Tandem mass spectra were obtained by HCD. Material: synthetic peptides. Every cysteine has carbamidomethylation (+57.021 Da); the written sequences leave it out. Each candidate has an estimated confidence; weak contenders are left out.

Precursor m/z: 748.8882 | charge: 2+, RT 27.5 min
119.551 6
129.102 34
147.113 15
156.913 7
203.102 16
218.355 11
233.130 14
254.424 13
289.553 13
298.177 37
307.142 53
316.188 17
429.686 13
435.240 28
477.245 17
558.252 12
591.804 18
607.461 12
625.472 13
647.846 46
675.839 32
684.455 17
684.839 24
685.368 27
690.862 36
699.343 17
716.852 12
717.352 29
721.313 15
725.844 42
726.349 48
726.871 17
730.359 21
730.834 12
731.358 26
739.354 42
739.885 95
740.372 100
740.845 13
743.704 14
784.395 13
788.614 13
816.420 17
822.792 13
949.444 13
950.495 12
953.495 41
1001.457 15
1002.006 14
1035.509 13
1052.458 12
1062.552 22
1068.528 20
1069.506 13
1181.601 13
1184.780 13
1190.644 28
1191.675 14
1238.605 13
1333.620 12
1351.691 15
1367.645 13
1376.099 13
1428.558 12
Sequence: TTILDHMHLKCK
Estimated probability: 0.99
Elemental formula: C64H109N19O18S2
Calculated monoisotopic mass: 1495.7639 Da
Precursor error: -1.4 ppm
Measured neutral mass: 1495.762 Da
Explained peaks: 147.113 (y_1 +K) | 307.142 (y_2 +C) | 435.240 (y_3 +K) | 685.368 (y_5 +HL) | 816.420 (y_6 +M) | 953.495 (y_7 +H) | 477.245 (y_7^2) | 1068.528 (y_8 +D) | 1181.601 (y_9 +L) | 647.846 (y_10^2 +I) | 203.102 (b_2 +TT) | 316.188 (b_3 +I) | 949.444 (b_8) | 1062.552 (b_9 +L) | 1190.644 (b_10 +K) | 675.839 (b_11^2 +C) | 129.102 (y_1-H2O) | 298.177 (b_3-H2O) | 1333.620 (b_11-NH3) | 739.885 (precursor-H2O^2) | 740.372 (precursor-NH3^2)